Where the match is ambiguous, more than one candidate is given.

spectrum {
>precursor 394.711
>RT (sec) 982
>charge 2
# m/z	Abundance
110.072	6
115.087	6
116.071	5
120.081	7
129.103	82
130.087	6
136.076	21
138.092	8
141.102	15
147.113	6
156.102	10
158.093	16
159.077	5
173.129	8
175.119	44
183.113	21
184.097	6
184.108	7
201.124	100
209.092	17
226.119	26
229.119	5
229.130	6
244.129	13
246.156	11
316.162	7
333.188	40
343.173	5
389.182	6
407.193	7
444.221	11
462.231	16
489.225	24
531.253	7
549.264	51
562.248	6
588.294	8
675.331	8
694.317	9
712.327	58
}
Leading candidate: VTVPC(+57.02)GR [probable]
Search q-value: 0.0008
Measured neutral mass: 787.407 Da
Order not shown by the fragments: V1-T2, P4-G6
Marked peaks: 158.093 = y(1)-NH3; 173.129 = a(2); 175.119 = y(1); 183.113 = b(2)-H2O; 201.124 = b(2); 489.225 = y(4); 588.294 = y(5)
Probably mixed in: DLDKYSESAR (3+), giving 229.119 = b(2); 246.156 = y(2); 333.188 = y(3); 462.231 = y(4); 549.264 = y(5); 712.327 = y(6)

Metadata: The sample derives from Mus musculus. Sample details: strain: C57BL/6J; material: isolated lung alveolar type 2 cells; genotype: wild type (WT/CreERT). Proteins were digested with trypsin. The spectra come from Q Exactive HF, and fragmentation was by HCD.